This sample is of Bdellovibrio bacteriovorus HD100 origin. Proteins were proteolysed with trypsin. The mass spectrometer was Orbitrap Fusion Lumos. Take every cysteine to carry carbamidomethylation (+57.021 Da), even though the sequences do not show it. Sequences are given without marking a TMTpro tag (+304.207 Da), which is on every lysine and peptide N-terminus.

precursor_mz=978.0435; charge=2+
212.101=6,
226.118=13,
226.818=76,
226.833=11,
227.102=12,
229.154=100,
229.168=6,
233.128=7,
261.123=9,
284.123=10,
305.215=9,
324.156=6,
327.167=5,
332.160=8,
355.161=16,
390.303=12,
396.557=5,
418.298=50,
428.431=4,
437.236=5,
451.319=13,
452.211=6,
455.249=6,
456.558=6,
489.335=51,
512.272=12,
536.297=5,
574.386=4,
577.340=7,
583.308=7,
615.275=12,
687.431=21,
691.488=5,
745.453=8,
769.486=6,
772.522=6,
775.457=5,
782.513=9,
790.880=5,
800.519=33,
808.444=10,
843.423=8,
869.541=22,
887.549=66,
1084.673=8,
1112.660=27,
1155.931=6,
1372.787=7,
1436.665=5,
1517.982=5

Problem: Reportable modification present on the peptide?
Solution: Nope.

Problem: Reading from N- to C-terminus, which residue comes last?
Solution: Residue: leucine or isoleucine (L/I).

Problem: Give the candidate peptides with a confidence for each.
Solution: IAPTLSPQPYAGPEPL (0.99)

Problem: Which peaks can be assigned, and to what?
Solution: 229.154 = y2 | 887.549 = b6 | 489.335 = b2 | 418.298 = b1 | 800.519 = b5 | 1112.660 = b8 | 869.541 = b6-H2O | 687.431 = b4 | 355.161 = AGPE internal | 226.118 = PQ internal | 512.272 = y5 | 390.303 = a1 | 227.102 = PE internal | 615.275 = PYAGPE internal | 284.123 = GPE internal | 782.513 = b5-H2O | 305.215 = cleaved tag | 261.123 = PY internal | 843.423 = y8 | 1084.673 = a8 | 332.160 = PYA internal | 583.308 = y6 | 1372.787 = b10 | 233.128 = PY-CO internal | 772.522 = a5 | 455.249 = y4 | 324.156 = PEP internal | 437.236 = y4-H2O

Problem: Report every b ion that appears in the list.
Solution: b1, b2, b4, b5, b6, b8 and b10.

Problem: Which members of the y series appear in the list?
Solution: y2, y4, y5, y6 and y8.

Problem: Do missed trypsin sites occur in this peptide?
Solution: It has none.

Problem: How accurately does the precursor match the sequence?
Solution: Taking 978.0441 as the calculated m/z, the error equals -0.6 ppm.